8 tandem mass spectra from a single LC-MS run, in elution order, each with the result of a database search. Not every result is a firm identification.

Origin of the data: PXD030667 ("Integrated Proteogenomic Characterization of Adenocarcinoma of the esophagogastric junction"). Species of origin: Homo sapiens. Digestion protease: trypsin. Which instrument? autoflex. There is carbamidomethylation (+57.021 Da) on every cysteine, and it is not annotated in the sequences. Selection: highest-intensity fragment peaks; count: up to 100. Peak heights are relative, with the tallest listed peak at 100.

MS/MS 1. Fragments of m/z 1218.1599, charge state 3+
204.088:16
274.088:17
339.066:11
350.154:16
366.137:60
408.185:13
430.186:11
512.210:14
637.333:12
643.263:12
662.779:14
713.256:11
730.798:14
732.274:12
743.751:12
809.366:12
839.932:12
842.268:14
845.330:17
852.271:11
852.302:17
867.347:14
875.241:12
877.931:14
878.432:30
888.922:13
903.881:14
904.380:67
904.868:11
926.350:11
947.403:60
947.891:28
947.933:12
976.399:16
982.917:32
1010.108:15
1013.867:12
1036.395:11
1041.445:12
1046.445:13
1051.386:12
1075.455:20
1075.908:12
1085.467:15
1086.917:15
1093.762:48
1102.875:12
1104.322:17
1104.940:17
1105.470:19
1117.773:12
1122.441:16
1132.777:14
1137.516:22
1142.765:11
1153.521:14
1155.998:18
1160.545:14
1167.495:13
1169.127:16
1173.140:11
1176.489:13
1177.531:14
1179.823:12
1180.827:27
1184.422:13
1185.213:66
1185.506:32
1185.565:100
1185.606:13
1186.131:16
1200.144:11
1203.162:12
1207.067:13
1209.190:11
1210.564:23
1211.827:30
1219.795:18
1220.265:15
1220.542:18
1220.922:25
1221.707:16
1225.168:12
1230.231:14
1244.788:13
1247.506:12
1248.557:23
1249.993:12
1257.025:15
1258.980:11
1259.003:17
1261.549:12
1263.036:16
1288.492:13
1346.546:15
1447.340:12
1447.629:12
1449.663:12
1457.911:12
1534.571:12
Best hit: NGS[+79.9663]PSLGRDS[+79.9663]PDTMLASPQEEGEGPSSTTESSER - 0.70 or NGS[+79.9663]PS[+79.9663]LGRDSPDTMLASPQEEGEGPSSTTESSER - 0.10 or NGSPS[+79.9663]LGRDS[+79.9663]PDTMLASPQEEGEGPSSTTESSER - 0.05
Positional isomers that this scan does not fully resolve.
Matched peaks, taking the likeliest candidate: 339.07 (b3) | 809.37 (y7) | 903.88 (y17++) | 947.40 (y18++) | 982.92 (y19++) | 1036.40 (b19++) | 1105.47 (y31+++) | 1137.52 (y11) | 1185.51 (precursor-H3PO4+++) | 1248.56 (y12-H2O) | 1249.99 (b23-NH3++) | 1261.55 (y24++) | 1346.55 (b13-H3PO4)

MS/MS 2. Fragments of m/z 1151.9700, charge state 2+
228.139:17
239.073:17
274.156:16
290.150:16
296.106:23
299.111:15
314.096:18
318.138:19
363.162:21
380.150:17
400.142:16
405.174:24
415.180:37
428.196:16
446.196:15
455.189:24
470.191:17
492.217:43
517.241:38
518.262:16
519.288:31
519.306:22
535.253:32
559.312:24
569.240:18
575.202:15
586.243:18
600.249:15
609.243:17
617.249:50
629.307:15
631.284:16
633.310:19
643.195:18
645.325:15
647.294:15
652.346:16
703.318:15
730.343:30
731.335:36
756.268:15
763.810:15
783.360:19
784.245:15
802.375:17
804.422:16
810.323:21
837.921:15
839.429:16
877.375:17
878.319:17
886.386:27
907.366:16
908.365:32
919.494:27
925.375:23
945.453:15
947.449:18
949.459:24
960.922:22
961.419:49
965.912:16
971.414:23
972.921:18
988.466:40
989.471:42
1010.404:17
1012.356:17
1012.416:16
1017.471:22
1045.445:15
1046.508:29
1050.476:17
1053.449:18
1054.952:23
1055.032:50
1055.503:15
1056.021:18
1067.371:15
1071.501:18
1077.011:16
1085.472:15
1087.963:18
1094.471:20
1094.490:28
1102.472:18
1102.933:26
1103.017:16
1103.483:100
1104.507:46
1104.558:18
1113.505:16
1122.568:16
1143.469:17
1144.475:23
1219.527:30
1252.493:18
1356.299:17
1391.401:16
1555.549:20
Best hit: [-17.0265]-QKDFDIAEQNES[+79.9663]SDEESLR - 0.30 or [-17.0265]-QKDFDIAEQNESS[+79.9663]DEESLR - 0.25
Positional isomers that this scan does not fully resolve.
Matched peaks, taking the likeliest candidate: 617.25 (b5) | 633.31 (y5) | 730.34 (b6) | 783.36 (b7-H2O) | 1087.96 (y18-NH3++) | 1143.47 (precursor-NH3++)

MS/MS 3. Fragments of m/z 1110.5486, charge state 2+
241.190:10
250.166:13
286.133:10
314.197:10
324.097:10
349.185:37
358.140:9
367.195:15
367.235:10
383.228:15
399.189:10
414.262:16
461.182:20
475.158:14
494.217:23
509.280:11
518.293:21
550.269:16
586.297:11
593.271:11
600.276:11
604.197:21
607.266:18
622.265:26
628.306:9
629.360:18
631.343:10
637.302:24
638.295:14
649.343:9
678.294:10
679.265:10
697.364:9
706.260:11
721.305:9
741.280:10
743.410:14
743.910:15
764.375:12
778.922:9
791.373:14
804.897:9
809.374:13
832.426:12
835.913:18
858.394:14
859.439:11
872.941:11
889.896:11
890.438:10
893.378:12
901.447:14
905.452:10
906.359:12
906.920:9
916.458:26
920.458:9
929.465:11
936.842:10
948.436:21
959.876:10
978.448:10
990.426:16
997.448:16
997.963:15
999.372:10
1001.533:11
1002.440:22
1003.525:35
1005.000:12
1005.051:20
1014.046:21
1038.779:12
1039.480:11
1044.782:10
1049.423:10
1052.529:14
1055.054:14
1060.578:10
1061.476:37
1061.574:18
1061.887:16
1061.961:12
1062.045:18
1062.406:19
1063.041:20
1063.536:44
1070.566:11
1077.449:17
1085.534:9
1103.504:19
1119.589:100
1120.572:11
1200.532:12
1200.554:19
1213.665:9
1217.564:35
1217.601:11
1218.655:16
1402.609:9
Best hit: IIYCSPGLVPTANLNHS[+79.9663]VGK - 0.99
Modifications: phosphorylation on S17
Calculated mass: 2219.0810 Da
Precursor error: +0.7 ppm
Intensity explained: 31%
Matched peaks: 324.10 (S[+79.9663]VG internal) | 367.24 (PGLV internal) | 509.28 (y5-H3PO4) | 550.27 (b4) | 600.28 (y11-H2O++) | 607.27 (y5) | 637.30 (b5) | 721.31 (y6) | 743.41 (y15-H3PO4++) | 743.91 (y15-H3PO4++ isotope) | 791.37 (b7) | 835.91 (y16++) | 906.92 (y17-H2O++) | 948.44 (y8) | 997.45 (y18++) | 1002.44 (y9-NH3) | 1003.53 (b9) | 1005.00 (y19-H3PO4++) | 1061.57 (precursor-H3PO4++) | 1103.50 (y10-NH3) | 1119.59 (y11-H3PO4) | 1200.53 (y11-NH3) | 1217.56 (y11) | 1218.66 (y12-H3PO4)

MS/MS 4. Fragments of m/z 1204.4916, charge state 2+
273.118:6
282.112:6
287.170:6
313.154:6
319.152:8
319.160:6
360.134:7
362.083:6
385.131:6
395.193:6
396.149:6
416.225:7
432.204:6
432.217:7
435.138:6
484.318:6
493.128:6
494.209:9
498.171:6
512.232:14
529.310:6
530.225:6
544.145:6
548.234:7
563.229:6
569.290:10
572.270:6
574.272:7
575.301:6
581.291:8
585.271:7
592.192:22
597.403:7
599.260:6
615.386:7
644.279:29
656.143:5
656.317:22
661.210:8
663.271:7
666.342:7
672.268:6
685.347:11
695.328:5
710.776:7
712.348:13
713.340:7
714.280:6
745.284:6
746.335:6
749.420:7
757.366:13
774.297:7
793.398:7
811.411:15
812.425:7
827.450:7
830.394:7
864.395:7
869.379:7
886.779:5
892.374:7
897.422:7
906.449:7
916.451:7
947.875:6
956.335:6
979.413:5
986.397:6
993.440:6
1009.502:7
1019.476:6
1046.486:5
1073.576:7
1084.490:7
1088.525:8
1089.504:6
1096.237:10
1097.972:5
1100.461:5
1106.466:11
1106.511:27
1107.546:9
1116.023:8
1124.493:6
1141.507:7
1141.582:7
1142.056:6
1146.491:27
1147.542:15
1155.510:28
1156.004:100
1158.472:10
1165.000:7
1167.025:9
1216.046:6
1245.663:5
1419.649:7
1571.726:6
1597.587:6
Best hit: HGSMVSLVS[+79.9663]GASGYS[+79.9663]ATSTSSFK - 0.45 or HGSMVSLVS[+79.9663]GASGY[+79.9663]SATSTSSFK - 0.20 or HGSMVSLVS[+79.9663]GAS[+79.9663]GYSATSTSSFK - 0.10 or HGSMVSLVSGAS[+79.9663]GYS[+79.9663]ATSTSSFK - 0.05
Positional isomers that this scan does not fully resolve.
Matched peaks, taking the likeliest candidate: 494.21 (b5-H2O) | 512.23 (b5) | 569.29 (y5) | 599.26 (b6) | 656.32 (y6) | 712.35 (b7) | 757.37 (y7) | 793.40 (b8-H2O) | 811.41 (b8) | 897.42 (y9-H3PO4) | 1106.47 (b11) | 1155.51 (precursor-H3PO4++) | 1158.47 (y10) | 1597.59 (y15)

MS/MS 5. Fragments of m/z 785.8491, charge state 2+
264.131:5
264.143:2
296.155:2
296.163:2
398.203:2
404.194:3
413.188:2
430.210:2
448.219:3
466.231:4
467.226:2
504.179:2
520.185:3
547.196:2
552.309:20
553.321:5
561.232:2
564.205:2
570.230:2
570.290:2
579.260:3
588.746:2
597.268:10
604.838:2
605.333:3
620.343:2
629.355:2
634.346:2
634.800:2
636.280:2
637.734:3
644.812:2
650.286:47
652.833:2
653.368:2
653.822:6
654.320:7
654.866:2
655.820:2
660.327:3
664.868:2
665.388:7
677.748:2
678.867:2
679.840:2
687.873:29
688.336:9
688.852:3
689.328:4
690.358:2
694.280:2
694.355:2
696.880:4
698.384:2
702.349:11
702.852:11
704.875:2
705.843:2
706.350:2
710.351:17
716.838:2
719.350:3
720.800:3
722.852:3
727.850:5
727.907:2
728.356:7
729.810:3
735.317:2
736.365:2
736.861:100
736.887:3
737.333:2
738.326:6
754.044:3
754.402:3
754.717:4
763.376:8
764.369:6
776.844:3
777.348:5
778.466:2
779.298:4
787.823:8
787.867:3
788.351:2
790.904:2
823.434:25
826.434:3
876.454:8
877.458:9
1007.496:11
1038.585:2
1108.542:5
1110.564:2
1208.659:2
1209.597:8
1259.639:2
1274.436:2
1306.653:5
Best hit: S[+79.9663]PPTTMLLPAS[+79.9663]PAK - 0.99
Modifications: phosphorylation on S1 and phosphorylation on S11
Calculated mass: 1569.6915 Da
Precursor error: -5.0 ppm
Intensity explained: 61%
Matched peaks: 264.13 (b3-H3PO4) | 466.23 (b5-H3PO4) | 552.31 (y6-H3PO4) | 564.21 (b5) | 597.27 (b6-H3PO4) | 604.84 (y12-H3PO4++) | 644.81 (y12-H2O++) | 650.29 (y6) | 653.37 (y13-H3PO4++) | 653.82 (y12++) | 654.32 (y12++ isotope) | 665.39 (y7-H3PO4) | 702.35 (y13++) | 702.85 (y13++ isotope) | 710.35 (b7-H3PO4) | 736.86 (precursor-H3PO4++) | 763.38 (y7) | 776.84 (precursor-H2O++) | 777.35 (precursor-NH3++) | 823.43 (b8-H3PO4) | 876.45 (y8) | 877.46 (y8 isotope) | 1007.50 (y9) | 1108.54 (y10) | 1208.66 (y12-H3PO4) | 1209.60 (y11) | 1306.65 (y12)

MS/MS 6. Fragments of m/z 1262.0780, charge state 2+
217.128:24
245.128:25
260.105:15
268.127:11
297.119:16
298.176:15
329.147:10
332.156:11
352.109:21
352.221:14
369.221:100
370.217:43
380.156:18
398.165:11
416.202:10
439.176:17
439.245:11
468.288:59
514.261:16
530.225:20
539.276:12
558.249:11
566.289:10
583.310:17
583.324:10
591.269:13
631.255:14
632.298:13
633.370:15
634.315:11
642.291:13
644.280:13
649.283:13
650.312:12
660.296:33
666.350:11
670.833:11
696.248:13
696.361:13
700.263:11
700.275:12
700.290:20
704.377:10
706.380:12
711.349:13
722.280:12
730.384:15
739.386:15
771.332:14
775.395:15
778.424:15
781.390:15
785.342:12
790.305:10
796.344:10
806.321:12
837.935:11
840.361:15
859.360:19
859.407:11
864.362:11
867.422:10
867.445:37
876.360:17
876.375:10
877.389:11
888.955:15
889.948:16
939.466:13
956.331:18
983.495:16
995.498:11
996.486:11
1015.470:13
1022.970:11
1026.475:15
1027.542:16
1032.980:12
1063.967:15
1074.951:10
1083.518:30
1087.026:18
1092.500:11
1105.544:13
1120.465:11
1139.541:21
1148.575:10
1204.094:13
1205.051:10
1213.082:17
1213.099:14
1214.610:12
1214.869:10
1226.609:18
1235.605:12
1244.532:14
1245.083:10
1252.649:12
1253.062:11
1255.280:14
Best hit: ESPFSTSAS[+79.9663]PLLSGSQHFDVPPR - 0.55 or ESPFSTS[+79.9663]ASPLLSGSQHFDVPPR - 0.25 or ESPFSTSASPLLS[+79.9663]GSQHFDVPPR - 0.05 or ES[+79.9663]PFSTSASPLLSGSQHFDVPPR - 0.05
Positional isomers that this scan does not fully resolve.
Matched peaks, taking the likeliest candidate: 332.16 (SPF internal) | 369.22 (y3) | 468.29 (y4) | 530.23 (b5-H2O) | 566.29 (y5-NH3) | 583.32 (y5) | 591.27 (PFSTSA internal) | 631.26 (b6-H2O) | 649.28 (b6) | 730.38 (y6) | 775.40 (y14++) | 867.45 (y7) | 876.38 (b9-H3PO4) | 888.96 (y17-H3PO4++) | 939.47 (y18-H3PO4++) | 956.33 (b9-H2O) | 995.50 (y8) | 1022.97 (y19-H2O++) | 1139.54 (y10) | 1148.58 (y22-H3PO4++) | 1213.10 (precursor-H3PO4++) | 1226.61 (y11) | 1253.06 (precursor-H2O++)

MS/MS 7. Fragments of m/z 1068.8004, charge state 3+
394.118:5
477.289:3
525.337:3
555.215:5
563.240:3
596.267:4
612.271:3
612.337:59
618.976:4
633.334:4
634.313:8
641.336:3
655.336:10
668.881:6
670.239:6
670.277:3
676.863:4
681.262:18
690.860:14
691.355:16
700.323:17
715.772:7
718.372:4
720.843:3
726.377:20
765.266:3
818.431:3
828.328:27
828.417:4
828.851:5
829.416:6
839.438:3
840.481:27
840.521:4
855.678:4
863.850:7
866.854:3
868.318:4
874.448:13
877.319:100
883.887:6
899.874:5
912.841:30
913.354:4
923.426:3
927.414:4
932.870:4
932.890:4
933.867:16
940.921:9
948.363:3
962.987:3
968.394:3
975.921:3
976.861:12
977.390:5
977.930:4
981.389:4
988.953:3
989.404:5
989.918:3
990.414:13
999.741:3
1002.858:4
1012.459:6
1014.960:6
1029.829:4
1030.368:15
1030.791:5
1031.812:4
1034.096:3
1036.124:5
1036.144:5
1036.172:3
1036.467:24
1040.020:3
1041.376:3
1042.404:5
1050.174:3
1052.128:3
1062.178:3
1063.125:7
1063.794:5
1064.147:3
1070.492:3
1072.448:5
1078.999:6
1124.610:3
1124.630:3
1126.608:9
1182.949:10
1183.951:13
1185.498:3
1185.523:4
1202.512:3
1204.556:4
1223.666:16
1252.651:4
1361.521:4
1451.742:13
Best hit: KPSLVSDLPWEGAAPQS[+79.9663]PSFSGSEDSGS[+79.9663]PK - 0.75 or KPSLVSDLPWEGAAPQS[+79.9663]PSFSGSEDS[+79.9663]GSPK - 0.10
Positional isomers that this scan does not fully resolve.
Matched peaks, taking the likeliest candidate: 525.34 (b5) | 555.22 (y5) | 563.24 (PSFSGS internal) | 612.27 (PWEGAA internal) | 655.34 (b12++) | 670.24 (y6) | 681.26 (y13++) | 690.86 (b13++) | 715.77 (y14-H3PO4++) | 726.38 (b14++) | 828.33 (y16-H3PO4++) | 840.48 (b8) | 863.85 (y17-H3PO4++) | 868.32 (y8-H2O) | 877.32 (y16++) | 912.84 (y17++) | 948.36 (y18++) | 976.86 (y19++) | 1030.37 (y10) | 1036.14 (precursor-H3PO4+++) | 1041.38 (y20++) | 1063.13 (precursor-NH3+++) | 1079.00 (b20-H2O++) | 1182.95 (y22++) | 1252.65 (b11) | 1361.52 (y13) | 1451.74 (b14)

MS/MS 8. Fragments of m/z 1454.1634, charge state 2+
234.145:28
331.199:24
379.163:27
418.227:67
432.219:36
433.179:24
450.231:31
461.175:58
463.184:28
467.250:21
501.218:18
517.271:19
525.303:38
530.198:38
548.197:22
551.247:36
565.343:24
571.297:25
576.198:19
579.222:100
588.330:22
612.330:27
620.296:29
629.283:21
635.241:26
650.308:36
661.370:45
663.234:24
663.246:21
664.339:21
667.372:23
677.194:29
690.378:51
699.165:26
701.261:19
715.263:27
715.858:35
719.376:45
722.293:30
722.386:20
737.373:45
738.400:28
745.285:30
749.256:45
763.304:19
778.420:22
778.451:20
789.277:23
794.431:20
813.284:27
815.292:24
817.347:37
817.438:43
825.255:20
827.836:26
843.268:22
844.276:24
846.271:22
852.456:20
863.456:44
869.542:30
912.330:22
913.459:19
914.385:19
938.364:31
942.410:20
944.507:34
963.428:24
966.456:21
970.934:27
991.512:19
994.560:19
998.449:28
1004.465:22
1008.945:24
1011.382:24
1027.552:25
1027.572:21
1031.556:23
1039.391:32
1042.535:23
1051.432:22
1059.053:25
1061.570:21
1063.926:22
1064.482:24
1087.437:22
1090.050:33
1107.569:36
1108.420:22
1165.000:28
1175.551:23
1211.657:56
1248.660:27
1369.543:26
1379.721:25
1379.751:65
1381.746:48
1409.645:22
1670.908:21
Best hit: QPS[+79.9663]WDPS[+79.9663]PVSSTVPAPSPLSAAAVSPSK - 0.25 or QPS[+79.9663]WDPSPVSS[+79.9663]TVPAPSPLSAAAVSPSK - 0.25 or QPS[+79.9663]WDPSPVS[+79.9663]STVPAPSPLSAAAVSPSK - 0.15 or QPS[+79.9663]WDPSPVSST[+79.9663]VPAPSPLSAAAVSPSK - 0.10
Positional isomers that this scan does not fully resolve.
Matched peaks, taking the likeliest candidate: 234.15 (y2) | 331.20 (y3) | 418.23 (y4) | 588.33 (y6) | 677.19 (b5-NH3) | 690.38 (y15++) | 817.44 (y9) | 1027.57 (y11) | 1107.57 (y23++) | 1211.66 (y13) | 1379.75 (y15)